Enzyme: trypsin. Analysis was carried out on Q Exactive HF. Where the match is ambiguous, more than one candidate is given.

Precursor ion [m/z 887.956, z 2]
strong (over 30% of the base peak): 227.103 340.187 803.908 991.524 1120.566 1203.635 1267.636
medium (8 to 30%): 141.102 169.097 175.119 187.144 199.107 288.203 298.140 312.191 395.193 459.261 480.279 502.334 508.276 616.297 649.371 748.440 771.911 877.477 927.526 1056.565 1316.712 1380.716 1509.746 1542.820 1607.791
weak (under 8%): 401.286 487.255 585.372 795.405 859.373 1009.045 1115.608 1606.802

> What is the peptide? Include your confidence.
#1 PAPEIFENEVM[+15.9949]TLLR: 99%

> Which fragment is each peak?
a2+ = 141.102; b2+ = 169.097; y1+ = 175.119; int(PE-CO) = 199.107; int(PE) = 227.103; y2+ = 288.203; int(APE) = 298.140; int(PEI) = 340.187; b4+ = 395.193; y3+ = 401.286; a5+ = 480.279; y8-H2O++ = 487.255; y4+ = 502.334; b5+ = 508.276; y5-CH4SO+ = 585.372; int(PEIFE) = 616.297; y5+ = 649.371; y6+ = 748.440; y13-CH4SO++ = 771.911; y13-NH3++ = 795.405; y13++ = 803.908; y7+ = 877.477; y8-CH4SO+ = 927.526; y8+ = 991.524; y9-CH4SO+ = 1056.565; y9+ = 1120.566; y10-CH4SO+ = 1203.635; y10+ = 1267.636; y11-CH4SO+ = 1316.712; y11+ = 1380.716; y12+ = 1509.746; y13-CH4SO+ = 1542.820; y13+ = 1606.802